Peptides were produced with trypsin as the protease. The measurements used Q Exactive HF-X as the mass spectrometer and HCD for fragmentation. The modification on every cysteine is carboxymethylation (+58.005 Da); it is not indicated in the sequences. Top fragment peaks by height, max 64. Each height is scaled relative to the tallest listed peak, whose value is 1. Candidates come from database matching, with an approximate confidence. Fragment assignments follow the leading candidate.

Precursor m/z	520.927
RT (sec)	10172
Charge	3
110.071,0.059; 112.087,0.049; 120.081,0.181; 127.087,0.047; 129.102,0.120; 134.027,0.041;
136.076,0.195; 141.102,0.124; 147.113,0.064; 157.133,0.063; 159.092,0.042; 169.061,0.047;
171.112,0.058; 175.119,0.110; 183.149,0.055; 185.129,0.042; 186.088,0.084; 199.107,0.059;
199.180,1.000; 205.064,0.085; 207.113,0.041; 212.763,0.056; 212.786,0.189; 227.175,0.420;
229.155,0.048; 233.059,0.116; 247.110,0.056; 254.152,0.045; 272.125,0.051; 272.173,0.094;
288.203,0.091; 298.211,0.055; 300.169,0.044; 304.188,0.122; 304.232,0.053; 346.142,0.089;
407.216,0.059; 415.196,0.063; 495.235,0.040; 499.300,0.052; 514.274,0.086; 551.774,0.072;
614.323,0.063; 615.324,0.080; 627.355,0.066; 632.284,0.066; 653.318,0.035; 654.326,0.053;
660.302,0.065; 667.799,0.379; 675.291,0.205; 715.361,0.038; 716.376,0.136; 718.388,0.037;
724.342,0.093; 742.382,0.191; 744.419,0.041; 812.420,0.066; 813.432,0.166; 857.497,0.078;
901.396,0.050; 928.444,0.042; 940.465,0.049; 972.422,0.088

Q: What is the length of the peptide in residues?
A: A total of 14 residues.

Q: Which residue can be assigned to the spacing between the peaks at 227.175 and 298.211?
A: Gap of 71.036 observed, consistent with residue mass 71.037 for alanine (A).

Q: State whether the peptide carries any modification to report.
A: Modifications to report: none.

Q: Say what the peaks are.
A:
175.119: y1 +R
675.291: y6
495.235: y9^2+ +ASR
551.774: y10^2+ +I
632.284: y11^2+ +C
667.799: y12^2+ +A
724.342: y13^2+ +L
227.175: b2 +LL
298.211: b3 +A
901.396: y8-NH3
972.422: y9-NH3
199.180: a2
346.142: int. LAC
112.087: imm. R-NH3

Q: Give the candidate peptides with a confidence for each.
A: {"LLACIASRPGQCGR": 0.99}

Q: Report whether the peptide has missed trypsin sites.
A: Missed sites: 0.

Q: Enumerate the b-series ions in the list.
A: b2 and b3.

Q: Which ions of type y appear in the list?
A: y1, y6, y9, y10, y11, y12 and y13.

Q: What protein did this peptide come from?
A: Small ribosomal subunit protein eS8 (Rps8, P62242, Mus musculus), residues 171 to 184 (not unique: other genes encoding it, 1).